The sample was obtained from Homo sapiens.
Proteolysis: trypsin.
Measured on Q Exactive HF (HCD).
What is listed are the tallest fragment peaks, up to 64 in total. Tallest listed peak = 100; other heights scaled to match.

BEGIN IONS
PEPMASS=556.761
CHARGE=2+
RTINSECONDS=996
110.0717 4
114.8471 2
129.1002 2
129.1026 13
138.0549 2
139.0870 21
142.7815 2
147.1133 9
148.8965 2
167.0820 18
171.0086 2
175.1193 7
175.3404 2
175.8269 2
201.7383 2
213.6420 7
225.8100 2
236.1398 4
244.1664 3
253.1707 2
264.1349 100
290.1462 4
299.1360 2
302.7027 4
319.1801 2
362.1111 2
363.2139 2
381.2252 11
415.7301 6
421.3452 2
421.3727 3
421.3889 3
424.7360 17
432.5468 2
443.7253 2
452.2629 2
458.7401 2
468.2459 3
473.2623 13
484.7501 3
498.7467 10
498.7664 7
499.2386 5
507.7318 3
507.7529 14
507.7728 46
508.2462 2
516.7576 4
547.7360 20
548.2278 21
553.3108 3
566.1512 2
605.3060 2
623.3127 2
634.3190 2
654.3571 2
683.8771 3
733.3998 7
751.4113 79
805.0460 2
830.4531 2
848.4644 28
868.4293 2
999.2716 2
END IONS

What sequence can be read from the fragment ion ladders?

The precursor has m/z 556.761 and charge 2+, which gives a neutral mass of 1111.507 Da.

y series read C-terminus first; origin at water plus a proton (19.018):
y1 147.1133: +128.0955 = K
y3 381.2252: +234.1119 = a gap that may be A + Y, or F + S, or H + P (this step gives no order)
y4 452.2629: +71.0377 = A
y5 553.3108: +101.0479 = T
y6 654.3571: +101.0463 = T
y7 751.4113: +97.0542 = P
y8 848.4644: +97.0531 = P
From the last y ion to the whole peptide (MH+): 264.05 = an unresolved gap

Partial sequence: [264.05]PPTTA[234.1119]K.

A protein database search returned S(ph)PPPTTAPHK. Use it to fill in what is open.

264.05 = S(ph)P (calculated 264.051)
234.1119 = PH (calculated 234.112)
Total: 1111.506 Da calculated, 1111.507 Da from the precursor.

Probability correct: 0.99
Explained peaks: H immonium 110.0717; y(1)-18 129.1026; y(1) 147.1133; b(2)-98 167.0820; b(3)-98 264.1349; b(3) 362.1111; y(3)-18 363.2139; y(3) 381.2252; y(8)-18^2 415.7301; y(8)^2 424.7360; y(4) 452.2629; int PPTTA 468.2459; y(9)^2 473.2623; p-98^2 507.7728; y(5) 553.3108; int PTTAPH 605.3060; b(7)-98 634.3190; y(6) 654.3571; y(7)-18 733.3998; y(7) 751.4113; y(8)-18 830.4531; y(8) 848.4644; b(9)-98 868.4293